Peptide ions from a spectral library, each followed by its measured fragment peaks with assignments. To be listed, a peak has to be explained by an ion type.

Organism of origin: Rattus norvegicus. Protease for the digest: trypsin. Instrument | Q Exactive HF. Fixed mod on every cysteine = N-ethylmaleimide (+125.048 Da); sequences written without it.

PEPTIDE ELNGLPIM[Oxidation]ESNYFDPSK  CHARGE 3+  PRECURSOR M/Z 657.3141
136.075 77 Y immonium
147.112 42 y1
215.138 55 a2
225.122 15 b2-H2O
234.145 16 y2
243.132 23 b2
285.154 14 int(LNG)
331.197 100 y3
339.163 25 b3-H2O
358.178 16 int(PIM[Oxidation])
396.187 39 b4-H2O
414.195 14 b4
446.222 18 y4
510.254 16 b5-NH3
527.281 13 b5
593.286 16 y5
957.433 16 y8
1086.471 15 y9
Match confidence: 99%

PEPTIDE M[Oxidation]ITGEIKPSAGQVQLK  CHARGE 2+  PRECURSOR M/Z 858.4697
129.102 90 y1-H2O
130.087 10 y1-NH3
147.112 23 y1
197.128 8 b2-CH4SO
228.133 12 int(QV)
233.131 53 a2
242.185 14 y2-H2O
260.196 21 y2
261.126 32 b2
288.119 12 int(TGE)
298.174 14 b3-CH4SO
362.173 17 b3
371.227 10 y3-NH3
388.255 12 y3
401.200 14 int(ITGE)
484.239 19 b5-CH4SO
487.323 18 y4
548.236 26 b5
672.397 9 y6
728.402 16 y14²⁺
826.475 69 precursor-CH4SO²⁺
909.516 11 y9-H2O
910.506 10 y9-NH3
927.524 100 y9
1055.626 32 y10
1168.691 25 y11
1354.762 12 y13
1455.806 15 y14
Match confidence: 99%

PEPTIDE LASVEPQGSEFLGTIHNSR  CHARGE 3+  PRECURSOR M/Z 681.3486
157.133 49 a2
159.112 44 int(SV-CO)
175.118 32 y1
185.128 45 b2
187.107 38 int(SV)
198.124 10 int(PQ-CO)
201.123 18 int(VE-CO)
226.118 38 int(PQ)
229.118 11 int(VE)
254.150 59 b3-H2O
262.151 10 y2
272.160 28 b3
283.140 14 int(PQG)
316.150 12 int(SVE)
353.219 16 b4-H2O
370.173 9 int(PQGS)
376.193 19 y3
499.214 11 int(PQGSE)
513.253 47 y4
626.340 19 y5
646.287 9 int(PQGSEF)
659.333 16 y12²⁺
714.846 17 y13-NH3²⁺
727.382 18 y6
762.875 10 y14-H2O²⁺
763.379 16 y14-NH3²⁺
771.885 100 y14²⁺
784.405 87 y7
827.398 14 y15-H2O²⁺
827.897 17 y15-NH3²⁺
897.490 42 y8
1044.558 33 y9
1173.610 15 y10
1260.628 9 y11
1317.652 46 y12
1542.766 13 y14
Match confidence: 99%

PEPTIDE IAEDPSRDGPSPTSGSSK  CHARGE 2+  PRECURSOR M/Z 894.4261
129.102 11 y1-H2O
147.112 8 y1
157.134 5 a2
185.127 14 b2
216.133 5 y2-H2O
234.145 8 y2
321.178 9 y3
378.196 11 y4
429.198 7 b4
456.217 4 int(DPSR)
465.231 12 y5
663.331 18 y7
671.319 12 y14-H2O²⁺
680.326 100 y14²⁺
737.837 10 y15²⁺
752.362 5 b7-NH3
802.357 8 y16²⁺
837.880 10 y17²⁺
884.407 25 b8
904.434 21 y10
941.429 5 b9
1125.515 16 b11
1323.603 6 b13
1359.646 12 y14
1467.675 5 b15
Match confidence: 99%

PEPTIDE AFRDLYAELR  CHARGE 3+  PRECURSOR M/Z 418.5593
102.055 4 E immonium
112.087 4 R-NH3 immonium
120.081 29 F immonium
136.075 100 Y immonium
158.091 11 y1-NH3
173.091 5 int(AE-CO)
175.118 39 y1
191.117 8 a2
201.087 4 int(AE)
245.624 5 b4²⁺
271.175 10 y2-NH3
288.202 52 y2
375.212 3 b3
399.235 4 y3-H2O
488.281 56 y4
490.238 34 b4
575.326 18 a5
591.815 9 y9²⁺
603.325 22 b5
651.346 12 y5
738.387 7 a6
766.387 13 b6
Match confidence: 99%

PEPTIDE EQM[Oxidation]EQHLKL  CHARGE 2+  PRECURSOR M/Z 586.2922
84.045 32 E-H2O immonium
84.081 82 K-NH3 immonium
86.097 100 L/I immonium
101.071 15 Q immonium
102.055 33 a1
110.071 66 H immonium
240.097 85 b2-H2O
242.186 27 y2-H2O
243.171 14 y2-NH3
258.107 20 b2
260.197 90 y2
373.279 14 y3
387.131 46 b3-H2O
395.168 18 int(EQH)
405.141 13 b3
508.249 13 int(EQHL)
510.338 28 y4
516.174 13 b4-H2O
577.280 28 precursor-H2O²⁺
781.294 17 b6-H2O
799.297 13 b6
850.474 16 y7-CH4SO
914.473 20 y7
Match confidence: 99%